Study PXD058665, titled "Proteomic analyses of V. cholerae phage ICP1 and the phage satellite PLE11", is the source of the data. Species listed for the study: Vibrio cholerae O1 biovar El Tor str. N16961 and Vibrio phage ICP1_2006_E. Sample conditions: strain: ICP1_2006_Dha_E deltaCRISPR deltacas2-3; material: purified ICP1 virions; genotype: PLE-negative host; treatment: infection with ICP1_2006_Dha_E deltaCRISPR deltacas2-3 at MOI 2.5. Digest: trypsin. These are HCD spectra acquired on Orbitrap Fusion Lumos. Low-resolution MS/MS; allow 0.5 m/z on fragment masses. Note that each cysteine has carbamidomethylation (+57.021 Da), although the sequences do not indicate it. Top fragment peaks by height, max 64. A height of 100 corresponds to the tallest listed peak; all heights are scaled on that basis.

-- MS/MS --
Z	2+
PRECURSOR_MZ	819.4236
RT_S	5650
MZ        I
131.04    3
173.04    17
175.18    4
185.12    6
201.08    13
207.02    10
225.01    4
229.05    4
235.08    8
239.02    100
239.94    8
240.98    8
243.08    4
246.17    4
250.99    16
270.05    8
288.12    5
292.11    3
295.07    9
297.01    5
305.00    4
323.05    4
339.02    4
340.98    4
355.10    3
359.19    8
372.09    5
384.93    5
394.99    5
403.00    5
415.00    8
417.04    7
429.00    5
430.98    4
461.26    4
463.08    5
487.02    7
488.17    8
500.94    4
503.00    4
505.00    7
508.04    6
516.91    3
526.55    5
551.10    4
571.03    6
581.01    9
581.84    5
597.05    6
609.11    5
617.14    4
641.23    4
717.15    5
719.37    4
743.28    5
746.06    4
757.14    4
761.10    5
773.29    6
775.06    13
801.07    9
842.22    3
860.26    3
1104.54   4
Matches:
1) SLSFVDESGVEELVK: 99%
Mods: none
Chemical formula: C72H116N16O27
Calculated mass: 1636.8196 Da
Share of listed intensity explained: 19%
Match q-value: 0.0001
Peak assignments:
a2: 173.04
b2: 201.08
y2-NH3: 229.05
y2: 246.17
b3-H2O: 270.05
b3: 288.12
y3: 359.19
b4-H2O: 417.04
y4: 488.17
y5: 617.14
y7: 773.29
y8: 860.26
y10: 1104.54